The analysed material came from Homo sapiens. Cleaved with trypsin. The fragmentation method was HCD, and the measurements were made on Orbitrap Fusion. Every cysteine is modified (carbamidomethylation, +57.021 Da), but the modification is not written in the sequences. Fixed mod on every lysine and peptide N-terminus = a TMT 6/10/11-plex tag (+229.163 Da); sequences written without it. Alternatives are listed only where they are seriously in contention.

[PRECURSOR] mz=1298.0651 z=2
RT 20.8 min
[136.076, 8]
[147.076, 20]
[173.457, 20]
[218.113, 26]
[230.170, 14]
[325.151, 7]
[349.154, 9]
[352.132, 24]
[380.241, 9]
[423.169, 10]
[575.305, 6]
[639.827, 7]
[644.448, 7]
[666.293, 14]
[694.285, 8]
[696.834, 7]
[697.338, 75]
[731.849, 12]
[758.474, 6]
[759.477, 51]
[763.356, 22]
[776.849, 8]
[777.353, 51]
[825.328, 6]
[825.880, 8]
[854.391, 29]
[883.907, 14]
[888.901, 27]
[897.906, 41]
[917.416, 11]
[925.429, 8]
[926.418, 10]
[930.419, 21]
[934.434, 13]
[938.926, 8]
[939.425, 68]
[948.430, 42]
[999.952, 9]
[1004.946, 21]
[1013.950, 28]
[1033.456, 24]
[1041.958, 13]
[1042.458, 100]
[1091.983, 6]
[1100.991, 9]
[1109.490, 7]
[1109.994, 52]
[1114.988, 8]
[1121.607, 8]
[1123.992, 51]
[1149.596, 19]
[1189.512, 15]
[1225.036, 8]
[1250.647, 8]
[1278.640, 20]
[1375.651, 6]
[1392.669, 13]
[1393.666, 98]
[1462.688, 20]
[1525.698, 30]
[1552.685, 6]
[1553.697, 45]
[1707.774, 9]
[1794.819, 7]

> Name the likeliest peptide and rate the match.
1. GKDTCEEDCPGSTMGYMAQ [99%]

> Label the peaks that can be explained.
147.076 is y1, 218.113 is y2, 349.154 is y3, 644.448 is b2, 759.477 is b3, 1149.596 is b6, 1278.640 is b7, 1393.666 is b8, 1553.697 is b9, 777.353 is b9++, 825.880 is b10++, 1707.774 is b11, 854.391 is b11++, 1794.819 is b12, 897.906 is b12++, 948.430 is b13++, 1013.950 is b14++, 1042.458 is b15++, 1123.992 is b16++, 1189.512 is b17++, 1225.036 is b18++, 1375.651 is b8-H2O, 888.901 is b12-H2O++, 939.425 is b13-H2O++, 1004.946 is b14-H2O++, 1033.456 is b15-H2O++, 1114.988 is b16-H2O++, 1121.607 is a6, 1250.647 is a7, 1525.698 is a9, 352.132 is int. MGY, 423.169 is int. GYMA, 136.076 is imm. Y, 230.170 is tag ion

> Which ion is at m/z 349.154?
At m/z 349.154 the ion is y3, which denotes the last 3 residues (MAQ), charge 1+.